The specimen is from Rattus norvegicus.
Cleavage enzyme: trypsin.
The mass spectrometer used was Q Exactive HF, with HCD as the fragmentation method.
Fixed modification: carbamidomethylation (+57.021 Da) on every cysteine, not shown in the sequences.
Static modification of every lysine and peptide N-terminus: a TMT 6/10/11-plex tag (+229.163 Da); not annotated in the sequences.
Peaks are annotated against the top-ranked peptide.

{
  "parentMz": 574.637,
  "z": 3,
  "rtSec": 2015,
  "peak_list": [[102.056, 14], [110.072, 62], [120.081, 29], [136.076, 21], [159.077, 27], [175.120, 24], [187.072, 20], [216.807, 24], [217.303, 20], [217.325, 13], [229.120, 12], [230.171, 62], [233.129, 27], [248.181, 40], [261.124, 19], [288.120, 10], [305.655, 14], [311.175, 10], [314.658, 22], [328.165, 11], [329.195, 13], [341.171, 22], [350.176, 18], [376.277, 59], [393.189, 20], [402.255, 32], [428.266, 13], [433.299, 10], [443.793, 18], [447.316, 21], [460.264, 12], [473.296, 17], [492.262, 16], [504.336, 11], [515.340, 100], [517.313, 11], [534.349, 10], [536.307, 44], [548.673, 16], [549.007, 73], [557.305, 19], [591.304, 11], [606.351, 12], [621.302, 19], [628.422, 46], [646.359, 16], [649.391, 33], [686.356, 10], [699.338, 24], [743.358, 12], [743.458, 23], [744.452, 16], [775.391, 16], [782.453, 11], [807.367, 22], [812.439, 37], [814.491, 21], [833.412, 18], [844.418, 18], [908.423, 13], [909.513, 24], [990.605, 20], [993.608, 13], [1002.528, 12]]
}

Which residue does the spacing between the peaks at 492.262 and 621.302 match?
The match is glutamate (E): gap 129.040, residue mass 129.043.

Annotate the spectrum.
y1 at 175.120, y3 at 393.189, y4 at 492.262, y5 at 621.302, y7 at 807.367, y8 at 908.423, b2 at 402.255, b3 at 515.340, b4 at 628.422, b5 at 743.458, b6 at 814.491, y3-CH4SO at 329.195, y4-CH4SO at 428.266, y5-CH4SO at 557.305, y8-CH4SO at 844.418, int. N[Deamidated]AT at 288.120, imm. E at 102.056, intact tag at 230.171

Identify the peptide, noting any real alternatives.
1. TALIN[Deamidated]ATGEEVAM[Oxidation]R	confident, 99%

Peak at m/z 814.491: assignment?
The ion b6 accounts for m/z 814.491: the first 6 residues (TALINA), charge 1+.

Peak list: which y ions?
y1, y3, y4, y5, y7 and y8.